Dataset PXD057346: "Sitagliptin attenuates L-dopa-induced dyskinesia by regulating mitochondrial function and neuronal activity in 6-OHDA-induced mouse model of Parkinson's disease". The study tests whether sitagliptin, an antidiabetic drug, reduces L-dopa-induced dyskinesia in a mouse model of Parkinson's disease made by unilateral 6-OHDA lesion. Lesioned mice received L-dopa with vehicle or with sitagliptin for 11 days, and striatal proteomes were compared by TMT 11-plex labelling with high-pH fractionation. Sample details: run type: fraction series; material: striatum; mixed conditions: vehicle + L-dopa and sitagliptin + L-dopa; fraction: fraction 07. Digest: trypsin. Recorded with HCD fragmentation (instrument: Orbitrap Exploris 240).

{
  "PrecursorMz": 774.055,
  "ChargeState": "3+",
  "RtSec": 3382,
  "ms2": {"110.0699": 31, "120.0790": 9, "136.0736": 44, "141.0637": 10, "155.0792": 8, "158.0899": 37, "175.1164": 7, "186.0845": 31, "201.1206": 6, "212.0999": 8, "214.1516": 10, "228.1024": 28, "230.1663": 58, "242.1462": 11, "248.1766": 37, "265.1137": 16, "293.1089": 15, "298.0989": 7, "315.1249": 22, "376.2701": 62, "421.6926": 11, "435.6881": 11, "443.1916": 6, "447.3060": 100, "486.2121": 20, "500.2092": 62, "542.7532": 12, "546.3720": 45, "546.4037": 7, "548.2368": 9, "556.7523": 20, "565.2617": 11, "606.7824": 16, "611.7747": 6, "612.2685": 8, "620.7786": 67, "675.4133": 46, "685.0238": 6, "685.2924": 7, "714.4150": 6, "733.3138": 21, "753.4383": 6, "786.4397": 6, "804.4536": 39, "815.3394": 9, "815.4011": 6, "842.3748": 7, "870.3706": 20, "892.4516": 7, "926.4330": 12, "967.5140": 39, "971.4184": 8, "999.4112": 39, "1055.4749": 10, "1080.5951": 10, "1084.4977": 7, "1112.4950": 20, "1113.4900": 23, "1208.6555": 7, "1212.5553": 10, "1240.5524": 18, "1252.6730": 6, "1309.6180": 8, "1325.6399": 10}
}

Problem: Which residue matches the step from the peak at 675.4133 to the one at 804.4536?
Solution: The gap equals 129.0403 and corresponds to glutamate (E), which has a residue mass of 129.0426.

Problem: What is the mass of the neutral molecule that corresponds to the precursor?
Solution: By the relation M = (m/z − 1.00728) × 3, M is 2319.143 Da.

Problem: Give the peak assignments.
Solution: y1 = 376.2701; y2 = 447.3060; y3 = 546.3720; y4 = 675.4133; y5 = 804.4536; y6 = 967.5140; y7 = 1080.5951; y8 = 1208.6555; b2 = 186.0845; b3 = 315.1249; b6 = 733.3138; b7 = 870.3706; b7²⁺ = 435.6881; b8 = 999.4112; b8²⁺ = 500.2092; b9 = 1112.4950; b9²⁺ = 556.7523; b10 = 1240.5524; b10²⁺ = 620.7786; y5-H2O = 786.4397; b3-NH3 = 298.0989; b9-NH3²⁺ = 548.2368; b10-H2O²⁺ = 611.7747; b10-NH3²⁺ = 612.2685; a2 = 158.0899; a7 = 842.3748; a8 = 971.4184; a9 = 1084.4977; a10 = 1212.5553; int(IQ-CO) = 214.1516; int(IQ) = 242.1462; int(YE-CO) = 265.1137; int(YE) = 293.1089; imm. H = 110.0699; imm. F = 120.0790; imm. Y = 136.0736; tag ion = 230.1663; b9+i = 1113.4900

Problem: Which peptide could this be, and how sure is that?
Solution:
1. NAEFDRHEIQIYEEVAK(+229.16), probability 99%

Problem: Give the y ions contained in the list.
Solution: y1, y2, y3, y4, y5, y6, y7 and y8.

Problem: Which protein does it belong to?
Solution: Protein PALS2 (Pals2, Q9JLB0), residues 329 to 345.

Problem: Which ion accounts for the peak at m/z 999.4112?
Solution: What appears at m/z 999.4112 is b8, namely the first 8 residues (NAEFDRHE), charge 1+.